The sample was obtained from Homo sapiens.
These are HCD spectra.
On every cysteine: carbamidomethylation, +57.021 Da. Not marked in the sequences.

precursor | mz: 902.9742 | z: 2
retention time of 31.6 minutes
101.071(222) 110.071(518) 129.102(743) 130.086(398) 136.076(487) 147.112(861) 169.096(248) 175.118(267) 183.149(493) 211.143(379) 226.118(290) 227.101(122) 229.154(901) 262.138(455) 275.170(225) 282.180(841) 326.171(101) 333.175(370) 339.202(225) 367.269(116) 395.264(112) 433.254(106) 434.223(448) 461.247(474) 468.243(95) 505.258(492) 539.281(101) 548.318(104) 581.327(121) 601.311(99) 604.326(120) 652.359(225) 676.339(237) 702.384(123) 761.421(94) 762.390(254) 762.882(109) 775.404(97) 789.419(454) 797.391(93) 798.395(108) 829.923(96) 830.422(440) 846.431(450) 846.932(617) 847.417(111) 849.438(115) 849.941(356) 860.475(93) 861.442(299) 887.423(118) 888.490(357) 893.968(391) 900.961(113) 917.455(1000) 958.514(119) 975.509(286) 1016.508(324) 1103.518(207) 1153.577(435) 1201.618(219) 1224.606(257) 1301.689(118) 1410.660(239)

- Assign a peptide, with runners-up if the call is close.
  LPALGEAHVSPEVATADK (firm, 99%)

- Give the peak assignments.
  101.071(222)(unassigned) 110.071(518)(H immonium) 129.102(743)(y1-H2O) 130.086(398)(y1-NH3) 136.076(487)(unassigned) 147.112(861)(y1) 169.096(248)(internal PA) 175.118(267)(unassigned) 183.149(493)(a2) 211.143(379)(b2) 226.118(290)(unassigned) 227.101(122)(internal PE) 229.154(901)(unassigned) 262.138(455)(y2) 275.170(225)(unassigned) 282.180(841)(b3) 326.171(101)(internal PEV) 333.175(370)(y3) 339.202(225)(internal PALG) 367.269(116)(a4) 395.264(112)(b4) 433.254(106)(unassigned) 434.223(448)(y4) 461.247(474)(unassigned) 468.243(95)(internal PALGE) 505.258(492)(y5) 539.281(101)(internal PALGEA) 548.318(104)(unassigned) 581.327(121)(b6) 601.311(99)(b12 2+) 604.326(120)(y6) 652.359(225)(b7) 676.339(237)(unassigned) 702.384(123)(unassigned) 761.421(94)(unassigned) 762.390(254)(y15 2+) 762.882(109)(unassigned) 775.404(97)(unassigned) 789.419(454)(b8) 797.391(93)(unassigned) 798.395(108)(unassigned) 829.923(96)(b17 2+) 830.422(440)(y8) 846.431(450)(y17 2+) 846.932(617)(y17 2+ 13C) 847.417(111)(unassigned) 849.438(115)(unassigned) 849.941(356)(unassigned) 860.475(93)(unassigned) 861.442(299)(unassigned) 887.423(118)(unassigned) 888.490(357)(b9) 893.968(391)(prec-H2O 2+) 900.961(113)(unassigned) 917.455(1000)(y9) 958.514(119)(unassigned) 975.509(286)(unassigned) 1016.508(324)(unassigned) 1103.518(207)(unassigned) 1153.577(435)(y11) 1201.618(219)(b12) 1224.606(257)(y12) 1301.689(118)(unassigned) 1410.660(239)(unassigned)

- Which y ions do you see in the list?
  y1, y2, y3, y4, y5, y6, y8, y9, y11, y12, y15 and y17.

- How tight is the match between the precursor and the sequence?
  The m/z should be 902.9756 in theory, so the error is -1.6 ppm.